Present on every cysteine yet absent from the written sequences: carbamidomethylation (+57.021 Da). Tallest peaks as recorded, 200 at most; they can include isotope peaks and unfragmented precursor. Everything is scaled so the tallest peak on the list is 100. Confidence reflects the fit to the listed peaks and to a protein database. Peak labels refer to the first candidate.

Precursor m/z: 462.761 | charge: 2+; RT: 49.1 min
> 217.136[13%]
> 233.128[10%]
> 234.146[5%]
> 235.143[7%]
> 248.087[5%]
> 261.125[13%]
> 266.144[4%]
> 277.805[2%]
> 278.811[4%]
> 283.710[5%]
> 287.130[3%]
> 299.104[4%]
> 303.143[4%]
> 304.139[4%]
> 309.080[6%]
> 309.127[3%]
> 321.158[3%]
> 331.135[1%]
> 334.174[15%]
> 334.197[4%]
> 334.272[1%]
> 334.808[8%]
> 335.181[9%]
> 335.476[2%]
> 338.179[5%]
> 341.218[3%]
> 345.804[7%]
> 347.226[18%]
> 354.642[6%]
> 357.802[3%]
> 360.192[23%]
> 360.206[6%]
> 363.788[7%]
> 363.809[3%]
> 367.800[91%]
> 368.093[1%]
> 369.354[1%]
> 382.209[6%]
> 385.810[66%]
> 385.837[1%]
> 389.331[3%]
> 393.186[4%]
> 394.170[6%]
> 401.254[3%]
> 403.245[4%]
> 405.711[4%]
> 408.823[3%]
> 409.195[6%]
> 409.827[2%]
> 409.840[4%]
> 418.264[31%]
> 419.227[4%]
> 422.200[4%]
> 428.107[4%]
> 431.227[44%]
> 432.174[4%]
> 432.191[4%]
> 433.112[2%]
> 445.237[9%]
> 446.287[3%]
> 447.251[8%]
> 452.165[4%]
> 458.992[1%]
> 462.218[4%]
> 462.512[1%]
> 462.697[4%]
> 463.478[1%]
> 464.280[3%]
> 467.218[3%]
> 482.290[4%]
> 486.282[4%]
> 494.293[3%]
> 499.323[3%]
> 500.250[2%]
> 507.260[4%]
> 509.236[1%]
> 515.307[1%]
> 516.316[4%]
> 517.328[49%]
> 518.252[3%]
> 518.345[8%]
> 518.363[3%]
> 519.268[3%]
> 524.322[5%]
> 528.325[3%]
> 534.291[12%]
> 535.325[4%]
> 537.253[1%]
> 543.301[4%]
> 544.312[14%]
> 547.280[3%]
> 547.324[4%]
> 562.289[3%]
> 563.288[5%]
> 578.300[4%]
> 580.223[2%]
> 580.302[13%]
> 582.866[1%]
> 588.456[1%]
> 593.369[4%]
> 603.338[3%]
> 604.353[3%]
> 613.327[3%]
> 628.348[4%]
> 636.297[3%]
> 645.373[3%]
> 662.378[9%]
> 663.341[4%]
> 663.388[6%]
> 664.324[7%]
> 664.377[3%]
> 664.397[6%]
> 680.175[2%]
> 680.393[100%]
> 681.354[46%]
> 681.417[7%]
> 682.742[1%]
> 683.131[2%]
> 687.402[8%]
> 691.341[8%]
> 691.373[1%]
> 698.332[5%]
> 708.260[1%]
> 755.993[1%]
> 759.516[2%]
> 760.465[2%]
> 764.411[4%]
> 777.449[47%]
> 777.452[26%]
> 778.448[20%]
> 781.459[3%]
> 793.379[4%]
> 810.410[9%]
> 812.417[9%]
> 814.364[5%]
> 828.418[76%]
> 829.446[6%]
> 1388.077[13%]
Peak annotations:
234.146,y2 +SK
347.226,y3 +L
418.264,y4 +A
517.328,y5 +V
680.393,y6 +Y
777.452,y7 +P
507.260,b4
578.300,b5 +A
691.373,b6 +L
499.323,y5-H2O
662.378,y6-H2O
217.136,a2
663.388,a6
334.174,internal YVA
360.192,internal PYV
431.227,internal PYVA
544.312,internal PYVAL
664.397,a6 M+1
Ranked matches:
1. FPYVALSK (99%)
Mods: none
Molecular formula: C46H69N9O11
Cleavages seen: 6 of 7
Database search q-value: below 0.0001
Precursor neutral mass: 923.507 Da

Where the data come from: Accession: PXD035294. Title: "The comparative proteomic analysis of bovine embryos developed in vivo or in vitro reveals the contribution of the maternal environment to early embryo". Biological source: Bos taurus. Experimental condition: material: pool of 4 embryos; time: 4-6 cell stage. The proteins underwent trypsin digestion. What were the spectra measured on? timsTOF.